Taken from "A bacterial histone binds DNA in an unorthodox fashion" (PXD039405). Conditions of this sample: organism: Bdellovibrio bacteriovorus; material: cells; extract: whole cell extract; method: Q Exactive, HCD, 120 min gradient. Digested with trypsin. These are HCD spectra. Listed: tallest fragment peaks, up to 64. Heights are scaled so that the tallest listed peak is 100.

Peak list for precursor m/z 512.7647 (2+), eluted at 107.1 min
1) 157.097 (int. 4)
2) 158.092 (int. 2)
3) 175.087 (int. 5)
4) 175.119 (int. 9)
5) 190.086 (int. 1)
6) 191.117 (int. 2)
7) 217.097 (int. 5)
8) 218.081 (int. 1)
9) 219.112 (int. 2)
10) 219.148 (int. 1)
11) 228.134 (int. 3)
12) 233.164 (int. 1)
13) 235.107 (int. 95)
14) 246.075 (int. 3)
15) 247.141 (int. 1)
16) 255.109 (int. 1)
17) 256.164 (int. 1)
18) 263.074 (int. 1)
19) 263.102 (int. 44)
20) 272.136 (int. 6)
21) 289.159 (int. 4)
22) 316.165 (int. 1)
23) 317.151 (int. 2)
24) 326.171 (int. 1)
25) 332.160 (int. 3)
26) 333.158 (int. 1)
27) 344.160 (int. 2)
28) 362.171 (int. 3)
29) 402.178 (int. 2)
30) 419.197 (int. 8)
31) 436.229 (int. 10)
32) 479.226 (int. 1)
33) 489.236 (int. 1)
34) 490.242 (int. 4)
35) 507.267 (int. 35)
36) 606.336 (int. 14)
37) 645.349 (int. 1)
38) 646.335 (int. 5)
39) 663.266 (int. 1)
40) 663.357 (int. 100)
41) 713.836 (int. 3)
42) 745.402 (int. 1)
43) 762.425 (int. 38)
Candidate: DFVGVAFNR
Assignment confidence: 99%
Other possibilities: none close
Formula: C47H69N13O13; Share of listed intensity explained: 89%; Neutral mass: 1023.515 Da
Peak identities:
m/z 663.357: y6
m/z 235.107: a2
m/z 263.102: b2
m/z 762.425: y7
m/z 507.267: y4
m/z 606.336: y5
m/z 436.229: y3
m/z 175.119: y1
m/z 272.136: y2-17
m/z 646.335: y6-17
m/z 289.159: y2
m/z 157.097: int VG
m/z 490.242: y4-17
m/z 362.171: b3
m/z 228.134: int GVA
m/z 219.112: int AF
m/z 191.117: int AF-28
m/z 344.160: b3-18
m/z 158.092: y1-17
m/z 745.402: y7-17
m/z 333.158: int AFN
m/z 256.164: int VGV